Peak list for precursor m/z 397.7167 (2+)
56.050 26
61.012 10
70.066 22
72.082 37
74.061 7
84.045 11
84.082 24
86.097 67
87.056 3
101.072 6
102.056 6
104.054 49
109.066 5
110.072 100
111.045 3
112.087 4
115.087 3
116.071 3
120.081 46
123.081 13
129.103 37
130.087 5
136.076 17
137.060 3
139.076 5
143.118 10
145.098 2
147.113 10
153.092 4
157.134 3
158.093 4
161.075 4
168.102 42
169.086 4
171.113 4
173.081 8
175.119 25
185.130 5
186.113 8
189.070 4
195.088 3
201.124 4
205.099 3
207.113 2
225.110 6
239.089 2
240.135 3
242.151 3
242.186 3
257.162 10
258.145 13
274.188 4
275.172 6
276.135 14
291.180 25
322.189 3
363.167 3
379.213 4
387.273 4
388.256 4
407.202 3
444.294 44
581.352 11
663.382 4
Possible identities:
  MGFALQK (prob. 0.99)
Modified residues: none; Chemical formula: C36H59N9O9S; Calculated mass: 793.4156 Da; Error: +4.0 ppm; Intensity explained: 38%; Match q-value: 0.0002; Protein: Elongation factor G (fusA, A0A0K2G9I2); Residues: 423-429; Species: Nitrospira moscoviensis; Residues the ladder does not order: F3-A4
Peaks accounted for: 84.045 = imm Q-NH3; 84.082 = imm K-NH3; 86.097 = imm L/I; 101.072 = imm Q; 104.054 = imm M; 120.081 = imm F; 129.103 = y1-H2O+; 130.087 = y1-NH3+; 147.113 = y1+; 161.075 = a2+; 189.070 = b2+; 257.162 = y2-H2O+; 258.145 = y2-NH3+; 275.172 = y2+; 276.135 = internal GFA; 388.256 = y3+; 663.382 = y6+

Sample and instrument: Species sampled: Nitrospira moscoviensis. The sample: strain: M-1; genome: NZ_CP011801.1; material: cells; medium: NOB mineral salts medium with nitrite; setting: membrane bioreactor, steady state; extract: membrane protein fraction (DDM solubilised). Proteolytic enzyme: trypsin. Instrument of acquisition: Q Exactive.